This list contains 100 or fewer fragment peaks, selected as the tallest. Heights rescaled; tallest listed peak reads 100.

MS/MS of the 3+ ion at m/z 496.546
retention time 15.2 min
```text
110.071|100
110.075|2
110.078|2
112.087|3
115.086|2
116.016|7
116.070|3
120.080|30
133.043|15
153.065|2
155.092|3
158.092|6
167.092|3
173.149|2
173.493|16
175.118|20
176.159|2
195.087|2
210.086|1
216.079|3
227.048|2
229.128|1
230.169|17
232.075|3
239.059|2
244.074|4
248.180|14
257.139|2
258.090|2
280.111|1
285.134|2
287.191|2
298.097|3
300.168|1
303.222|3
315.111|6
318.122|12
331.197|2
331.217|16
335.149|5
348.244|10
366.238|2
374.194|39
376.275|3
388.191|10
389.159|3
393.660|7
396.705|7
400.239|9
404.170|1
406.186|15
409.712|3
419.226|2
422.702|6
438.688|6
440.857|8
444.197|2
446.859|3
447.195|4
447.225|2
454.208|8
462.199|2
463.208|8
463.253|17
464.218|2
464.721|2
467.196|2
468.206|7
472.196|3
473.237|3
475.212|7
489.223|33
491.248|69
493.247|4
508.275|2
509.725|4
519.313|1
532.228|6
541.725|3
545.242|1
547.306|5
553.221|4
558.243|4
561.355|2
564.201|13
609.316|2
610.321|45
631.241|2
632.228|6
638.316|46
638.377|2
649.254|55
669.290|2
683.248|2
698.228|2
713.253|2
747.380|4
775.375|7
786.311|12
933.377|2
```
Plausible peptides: {"[+229.1629]-TC[+57.0215]FHC[+57.0215]M[+15.9949]AC[+57.0215]R": 0.99}
Molecular formula: C56[13C]4H95N18[15N]O17S4
Monoisotopic mass: 1486.6141 Da
Bond coverage: 8 of 8
What each peak is:
mz,ion
175.118,y(1) +R
335.149,y(2) +C[+57.0215]
406.186,y(3) +A
553.221,y(4) +M[+15.9949]
713.253,y(5) +C[+57.0215]
331.217,b(1) +[+229.1629]-T
491.248,b(2) +C[+57.0215]
638.316,b(3) +F
775.375,b(4) +H
388.191,b(4)++
468.206,b(5)++ +C[+57.0215]
541.725,b(6)++ +M[+15.9949]
158.092,y(1)-NH3
318.122,y(2)-NH3
389.159,y(3)-NH3
489.223,y(4)-CH4SO
649.254,y(5)-CH4SO
786.311,y(6)-CH4SO
933.377,y(7)-CH4SO
473.237,b(2)-H2O
303.222,a(1)
463.253,a(2)
610.321,a(3)
747.380,a(4)
475.212,p-CH4SO+++
232.075,AC[+57.0215] internal
257.139,FH-CO internal
285.134,FH internal
298.097,HC[+57.0215] internal
110.071,imm. H
112.087,imm. R-NH3
120.080,imm. F
133.043,imm. C(cam)
230.169,intact tag

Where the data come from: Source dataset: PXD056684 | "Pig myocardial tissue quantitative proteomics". organism=Sus scrofa domesticus. Conditions of this sample: strain: Large White; material: myocardial tissue. For digestion, trypsin was used. Instrument and fragmentation method: Orbitrap Fusion, HCD.